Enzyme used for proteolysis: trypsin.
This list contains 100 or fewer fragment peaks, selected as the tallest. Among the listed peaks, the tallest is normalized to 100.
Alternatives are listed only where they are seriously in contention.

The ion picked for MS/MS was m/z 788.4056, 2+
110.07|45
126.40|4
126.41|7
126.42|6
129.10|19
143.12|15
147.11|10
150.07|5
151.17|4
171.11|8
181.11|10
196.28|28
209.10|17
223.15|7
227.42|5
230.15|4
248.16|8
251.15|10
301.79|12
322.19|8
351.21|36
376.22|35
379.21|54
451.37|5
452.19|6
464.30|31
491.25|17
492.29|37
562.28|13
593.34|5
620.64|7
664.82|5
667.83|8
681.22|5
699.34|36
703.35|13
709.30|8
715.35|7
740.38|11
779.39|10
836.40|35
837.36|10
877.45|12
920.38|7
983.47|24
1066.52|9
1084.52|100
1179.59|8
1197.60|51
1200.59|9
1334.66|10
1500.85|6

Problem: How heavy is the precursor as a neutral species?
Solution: It is 1574.797 Da, since (m/z − 1.00728) × 2 gives that value.

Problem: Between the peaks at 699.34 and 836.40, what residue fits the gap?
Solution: Between the peaks lies a gap of 137.06, matching histidine (H), for which the residue mass is 137.06.

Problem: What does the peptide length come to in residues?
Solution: Residues: 15.

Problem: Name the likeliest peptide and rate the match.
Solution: GIAHITFHHADGATK - 99%

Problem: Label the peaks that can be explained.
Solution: {"Imm-H": 110.07, "y1-18": 129.10, "a2": 143.12, "y1": 147.11, "b2": 171.11, "int. AH-28": 181.11, "int. AH": 209.10, "int. HI-28": 223.15, "y2-18": 230.15, "y2": 248.16, "int. HI": 251.15, "int. IAH": 322.19, "a4": 351.21, "y4": 376.22, "b4": 379.21, "a5": 464.30, "y5": 491.25, "b5": 492.29, "y6": 562.28, "b6": 593.34, "b13(2+)": 664.82, "y12(2+)": 667.83, "y7": 699.34, "y13(2+)": 703.35, "b14(2+)": 715.35, "precursor-18(2+)": 779.39, "y8": 836.40, "b8": 877.45, "y9": 983.47, "y10-18": 1066.52, "y10": 1084.52, "y11-18": 1179.59, "y11": 1197.60, "b11": 1200.59, "y12": 1334.66}